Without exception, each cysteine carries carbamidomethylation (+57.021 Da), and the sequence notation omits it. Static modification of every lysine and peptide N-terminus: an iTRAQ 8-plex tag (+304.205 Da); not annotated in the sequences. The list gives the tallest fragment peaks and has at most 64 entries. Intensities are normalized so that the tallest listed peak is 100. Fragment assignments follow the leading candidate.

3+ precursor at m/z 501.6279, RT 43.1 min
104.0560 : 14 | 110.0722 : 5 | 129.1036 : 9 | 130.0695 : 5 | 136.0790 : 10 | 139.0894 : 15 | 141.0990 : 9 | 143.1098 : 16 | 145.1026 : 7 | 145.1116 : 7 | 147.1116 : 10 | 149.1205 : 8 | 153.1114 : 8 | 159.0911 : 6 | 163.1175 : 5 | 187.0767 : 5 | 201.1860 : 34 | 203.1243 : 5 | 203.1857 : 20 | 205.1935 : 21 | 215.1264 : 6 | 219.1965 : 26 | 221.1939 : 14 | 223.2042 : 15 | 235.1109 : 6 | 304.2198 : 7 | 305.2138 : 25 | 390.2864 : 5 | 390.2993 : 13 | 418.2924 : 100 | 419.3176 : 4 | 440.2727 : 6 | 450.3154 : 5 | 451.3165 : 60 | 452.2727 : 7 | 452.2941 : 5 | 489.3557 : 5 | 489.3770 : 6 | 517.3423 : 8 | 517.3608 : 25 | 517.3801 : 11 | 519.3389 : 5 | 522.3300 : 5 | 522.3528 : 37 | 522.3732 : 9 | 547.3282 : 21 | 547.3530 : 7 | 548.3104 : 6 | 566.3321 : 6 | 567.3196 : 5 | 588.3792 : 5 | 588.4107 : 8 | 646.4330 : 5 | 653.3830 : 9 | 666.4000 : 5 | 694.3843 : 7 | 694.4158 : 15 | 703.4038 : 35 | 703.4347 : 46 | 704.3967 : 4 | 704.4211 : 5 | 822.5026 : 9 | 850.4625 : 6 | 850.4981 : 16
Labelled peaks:
y1 +K	451.32
y2 +A	522.35
y3 +M	653.38
b1 +L	418.29
b2 +V	517.36
b3 +A	588.41
b4 +D	703.43
b5 +F	850.50
a1	390.30
a2	489.38
a5	822.50
whole tag	305.21
Assignment: LVADFMAK
Conf.: 99%
Mods: only the fixed ones
Chemical formula: C55[13C]14H115N15[15N]2O17S
Share of listed intensity explained: 41%
Species: Felis catus
Observed mass: 1501.862 Da

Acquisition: Sample from Felis catus. Recorded for this sample: time: 7 days post-infection. The proteins had been digested by trypsin. The instrument was TripleTOF 5600.